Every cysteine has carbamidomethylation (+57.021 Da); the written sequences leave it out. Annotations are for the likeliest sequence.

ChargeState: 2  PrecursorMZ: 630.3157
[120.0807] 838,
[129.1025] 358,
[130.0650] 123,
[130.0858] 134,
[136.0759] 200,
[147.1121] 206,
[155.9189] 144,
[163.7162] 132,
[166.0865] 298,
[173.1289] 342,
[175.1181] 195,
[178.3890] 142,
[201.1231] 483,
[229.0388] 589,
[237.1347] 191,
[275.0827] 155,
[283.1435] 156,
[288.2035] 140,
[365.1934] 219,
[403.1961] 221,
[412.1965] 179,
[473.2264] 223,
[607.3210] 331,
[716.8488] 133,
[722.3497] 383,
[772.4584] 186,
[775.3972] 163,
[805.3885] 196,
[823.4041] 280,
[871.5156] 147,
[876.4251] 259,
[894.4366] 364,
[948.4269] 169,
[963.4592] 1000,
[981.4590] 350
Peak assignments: 166.0865 [y(1)], 237.1347 [b(2)], 365.1934 [b(3)], 607.3210 [b(5)], 722.3497 [b(6)], 823.4041 [b(7)], 412.1965 [b(7)++], 894.4366 [b(8)], 981.4590 [b(9)], 805.3885 [b(7)-H2O], 403.1961 [b(7)-H2O++], 876.4251 [b(8)-H2O], 963.4592 [b(9)-H2O], 173.1289 [internal-SI-CO], 201.1231 [internal-SI], 120.0807 [immonium F]
Peptide call: VHQLEDTASIF, near certain, 99%
PTMs: none
Elemental formula: C56H86N14O19
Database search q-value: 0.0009
Species: Homo sapiens
Cleavage: one end was not made by the enzyme
Order taken from the database: V1-H2, L4-E5

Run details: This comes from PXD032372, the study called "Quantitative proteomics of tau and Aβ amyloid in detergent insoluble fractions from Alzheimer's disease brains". Derived from Homo sapiens. Sample conditions: material: frontal cortex; clinical group: Alzheimer's disease. Proteins were digested with trypsin. Acquisition details: instrument Orbitrap Eclipse, fragmentation HCD.